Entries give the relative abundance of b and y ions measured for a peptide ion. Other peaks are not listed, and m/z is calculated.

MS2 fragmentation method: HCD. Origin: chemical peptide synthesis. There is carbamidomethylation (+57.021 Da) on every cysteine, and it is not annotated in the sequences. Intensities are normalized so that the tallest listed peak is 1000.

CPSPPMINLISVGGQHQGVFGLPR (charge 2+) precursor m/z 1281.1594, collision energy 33
m=175.119 h=165 "y1" / m=272.172 h=351 "y2" / m=385.256 h=49 "y3" / m=442.277 h=245 "y4" / m=589.346 h=264 "y5"
m=745.436 h=250 "y7" / m=873.494 h=197 "y8" / m=889.987 h=67 "y17^2+" / m=1010.553 h=260 "y9" / m=1109.102 h=41 "y21^2+"
m=1195.633 h=166 "y11" / m=1252.655 h=835 "y12" / m=1351.723 h=224 "y13" / m=1438.755 h=1000 "y14" / m=1551.839 h=370 "y15"
m=1664.923 h=224 "y16" / m=1778.966 h=292 "y17" / m=1892.050 h=89 "y18"

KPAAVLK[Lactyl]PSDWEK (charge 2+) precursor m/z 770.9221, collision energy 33
m=147.113 h=246 "y1" / m=226.155 h=143 "b2" / m=276.155 h=100 "y2" / m=297.192 h=81 "b3" / m=368.229 h=125 "b4"
m=381.177 h=11 "y6^2+" / m=390.753 h=9 "b7^2+" / m=462.235 h=209 "y3" / m=467.298 h=183 "b5" / m=481.235 h=12 "y7^2+"
m=537.777 h=10 "y8^2+" / m=577.262 h=54 "y4" / m=580.382 h=136 "b6" / m=633.348 h=11 "b11^2+" / m=664.294 h=50 "y5"
m=706.875 h=72 "y12^2+" / m=761.346 h=1000 "y6" / m=780.498 h=369 "b7" / m=961.463 h=365 "y7" / m=964.583 h=21 "b9"
m=1074.547 h=365 "y8" / m=1079.609 h=177 "b10" / m=1173.615 h=185 "y9" / m=1244.652 h=188 "y10" / m=1265.689 h=81 "b11"
m=1315.689 h=201 "y11" / m=1394.731 h=92 "b12" / m=1412.742 h=294 "y12"

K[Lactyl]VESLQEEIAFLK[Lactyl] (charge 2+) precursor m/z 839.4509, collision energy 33
m=300.192 h=879 "b2" / m=429.234 h=398 "b3" / m=516.266 h=162 "b4" / m=792.450 h=186 "y6" / m=886.452 h=80 "b7"
m=921.493 h=302 "y7" / m=1015.494 h=86 "b8" / m=1049.551 h=351 "y8" / m=1128.578 h=87 "b9" / m=1162.635 h=276 "y9"
m=1249.667 h=473 "y10" / m=1378.710 h=1000 "y11" / m=1477.778 h=203 "y12"